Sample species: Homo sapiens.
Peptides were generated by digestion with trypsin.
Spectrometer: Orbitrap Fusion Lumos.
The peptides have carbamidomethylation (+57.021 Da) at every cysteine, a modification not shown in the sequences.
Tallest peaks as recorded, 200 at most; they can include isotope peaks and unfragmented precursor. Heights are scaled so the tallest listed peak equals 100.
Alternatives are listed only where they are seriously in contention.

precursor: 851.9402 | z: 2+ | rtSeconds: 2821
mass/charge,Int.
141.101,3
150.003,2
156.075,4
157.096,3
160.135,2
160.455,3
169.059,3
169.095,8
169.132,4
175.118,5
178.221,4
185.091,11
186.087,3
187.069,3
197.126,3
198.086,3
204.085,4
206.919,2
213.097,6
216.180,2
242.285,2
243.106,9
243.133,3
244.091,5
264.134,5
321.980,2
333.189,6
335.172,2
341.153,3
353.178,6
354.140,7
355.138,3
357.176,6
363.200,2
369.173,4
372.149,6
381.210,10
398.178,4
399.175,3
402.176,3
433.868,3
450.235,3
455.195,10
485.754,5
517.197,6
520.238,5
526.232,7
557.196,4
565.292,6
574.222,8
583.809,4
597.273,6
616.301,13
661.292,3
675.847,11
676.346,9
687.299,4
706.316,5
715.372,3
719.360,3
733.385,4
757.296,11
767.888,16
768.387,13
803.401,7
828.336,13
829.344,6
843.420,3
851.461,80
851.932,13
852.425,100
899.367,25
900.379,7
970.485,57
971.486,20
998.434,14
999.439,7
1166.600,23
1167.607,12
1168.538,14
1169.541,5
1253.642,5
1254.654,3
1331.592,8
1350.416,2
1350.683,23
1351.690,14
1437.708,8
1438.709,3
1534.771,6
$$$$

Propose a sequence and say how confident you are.
PAPSPSPVPGTVPGASER
Assignment confidence: 99%

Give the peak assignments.
y(1) at 175.118 | y(6) at 616.301 | y(7) at 715.372 | y(10) at 970.485 | y(10) 2+ at 485.754 | y(12) at 1166.600 | y(12) 2+ at 583.809 | y(13) at 1253.642 | y(14) at 1350.683 | y(14) 2+ at 675.847 | y(15) at 1437.708 | y(15) 2+ at 719.360 | y(16) at 1534.771 | y(16) 2+ at 767.888 | y(17) 2+ at 803.401 | b(2) at 169.095 | b(4) at 353.178 | b(5) at 450.235 | b(8) at 733.385 | b(4)-H2O at 335.172 | a(2) at 141.101 | p-NH3 2+ at 843.420 | p 2+ at 851.932 | internal PS-CO at 157.096 | internal PV-CO at 169.132 | internal PS at 185.091 | internal PV at 197.126 | internal PSPS at 369.173 | internal PSPV at 381.210 | internal PSPSPV at 565.292 | y(14) 2+ isotope at 676.346 | y(16) 2+ isotope at 768.387 | y(10) isotope at 971.486 | y(12) isotope at 1167.607 | y(13) isotope at 1254.654 | y(14) isotope at 1351.690 | y(15) isotope at 1438.709

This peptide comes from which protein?
Asc-type amino acid transporter 1 (SLC7A10, Q9NS82), residues 16 to 33.

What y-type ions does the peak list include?
y1, y6, y7, y10, y12, y13, y14, y15, y16 and y17.